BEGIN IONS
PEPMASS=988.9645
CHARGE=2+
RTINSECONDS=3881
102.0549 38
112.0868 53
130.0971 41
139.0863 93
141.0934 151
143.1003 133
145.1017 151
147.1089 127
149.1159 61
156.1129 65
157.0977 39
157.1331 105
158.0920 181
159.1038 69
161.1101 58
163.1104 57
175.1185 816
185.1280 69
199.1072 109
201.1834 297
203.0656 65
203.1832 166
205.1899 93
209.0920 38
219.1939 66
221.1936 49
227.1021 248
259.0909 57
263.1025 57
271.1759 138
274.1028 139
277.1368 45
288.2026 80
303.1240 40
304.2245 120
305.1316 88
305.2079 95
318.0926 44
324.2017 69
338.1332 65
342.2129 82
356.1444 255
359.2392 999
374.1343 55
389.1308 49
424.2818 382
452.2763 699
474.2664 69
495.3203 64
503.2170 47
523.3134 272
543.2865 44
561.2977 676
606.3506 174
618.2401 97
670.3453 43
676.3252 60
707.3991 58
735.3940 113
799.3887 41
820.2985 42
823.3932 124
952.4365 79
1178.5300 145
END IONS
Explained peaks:
102.0549	imm(E)
112.0868	imm(R-NH3)
157.1331	internal-AL-CO
158.0920	y1-NH3
175.1185	y1
185.1280	internal-AL
199.1072	internal-EP-CO
203.0656	internal-DS
209.0920	internal-EP-H2O
227.1021	internal-EP
259.0909	internal-EE
263.1025	internal-FD
271.1759	y2-NH3
274.1028	internal-SDA
288.2026	y2
305.2079	cleaved tag
318.0926	internal-DSD
338.1332	internal-EPE-H2O
342.2129	y3-NH3
356.1444	internal-EPE
359.2392	y3
374.1343	internal-M[Oxidation]EP
389.1308	internal-DSDA
424.2818	a1
452.2763	b1
474.2664	y4
495.3203	a2
503.2170	internal-PEEF
523.3134	b2
543.2865	y5-H2O
561.2977	y5
606.3506	b3-CH4SO
618.2401	internal-PEEFD
670.3453	b3
676.3252	y6
735.3940	b4-CH4SO
799.3887	b4
823.3932	y7
952.4365	y8
1178.5300	y10
Top candidate: [iTRAQ8plex]-FAM[Oxidation]EPEEFDSDALR [high]
Elemental formula: C79[13C]7H129N20[15N]O30S; Error: +0.2 ppm; Cleavages seen: 12 of 13; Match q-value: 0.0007; Protein: Protein disulfide-isomerase A4 (Pdia4, A6K0C9); Neutral mass: 1975.914 Da; Order taken from the database: P5-E6

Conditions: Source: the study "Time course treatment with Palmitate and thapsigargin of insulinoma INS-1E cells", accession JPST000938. Sample organism: Rattus rattus. The peptides come from proteins digested with trypsin. For these measurements the instrument was LTQ Orbitrap Velos and fragmentation was done by HCD.